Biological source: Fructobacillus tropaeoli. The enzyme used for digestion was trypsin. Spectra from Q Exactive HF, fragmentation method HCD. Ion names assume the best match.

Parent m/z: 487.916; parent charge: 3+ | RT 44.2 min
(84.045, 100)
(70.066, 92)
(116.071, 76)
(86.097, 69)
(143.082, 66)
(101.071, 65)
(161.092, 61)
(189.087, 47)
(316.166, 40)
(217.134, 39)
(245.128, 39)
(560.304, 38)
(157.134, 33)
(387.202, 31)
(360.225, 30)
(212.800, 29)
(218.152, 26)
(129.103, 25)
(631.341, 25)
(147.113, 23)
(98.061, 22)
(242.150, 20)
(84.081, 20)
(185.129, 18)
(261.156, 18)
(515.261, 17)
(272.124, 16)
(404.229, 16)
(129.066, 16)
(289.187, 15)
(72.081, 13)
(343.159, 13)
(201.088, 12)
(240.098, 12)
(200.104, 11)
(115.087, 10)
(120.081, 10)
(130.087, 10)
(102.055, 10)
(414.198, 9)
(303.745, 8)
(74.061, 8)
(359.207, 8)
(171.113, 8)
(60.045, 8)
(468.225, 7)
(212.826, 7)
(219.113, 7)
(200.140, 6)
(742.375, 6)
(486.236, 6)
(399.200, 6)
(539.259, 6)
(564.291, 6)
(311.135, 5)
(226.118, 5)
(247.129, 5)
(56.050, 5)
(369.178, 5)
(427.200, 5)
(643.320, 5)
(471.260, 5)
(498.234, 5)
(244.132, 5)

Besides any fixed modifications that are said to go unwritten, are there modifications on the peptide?
No reportable modification.

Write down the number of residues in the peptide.
15 residues in total.

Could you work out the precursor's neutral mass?
Neutral mass = 3 × (m/z − 1.00728) = 1460.726 Da.

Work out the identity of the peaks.
147.11: y1
74.06: y1(2+)
218.15: y2
289.19: y3
360.23: y4
560.30: y6
631.34: y7
189.09: b2
129.10: y1-18
130.09: y1-17
200.14: y2-18
471.26: y5-18
742.38: y8-17
486.24: b5-18
60.05: a1
161.09: a2
272.12: int(AAE)
316.17: int(PFA)
343.16: int(AAEA)
387.20: int(PFAA)
399.20: int(AAQQ)
515.26: int(PFAAQ)
643.32: int(PFAAQQ)
70.07: imm(P)
84.05: imm(E-18)
84.08: imm(K-17)
101.07: imm(Q)
102.06: imm(E)
120.08: imm(F)

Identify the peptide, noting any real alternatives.
STPFAAQQAAEAAAK
Assignment confidence: 0.99

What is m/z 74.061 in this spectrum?
m/z 74.061, ion y1(2+), the last residue (K), charge 2+.

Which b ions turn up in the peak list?
b2.

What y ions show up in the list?
y1, y2, y3, y4, y6 and y7.

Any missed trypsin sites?
None were missed.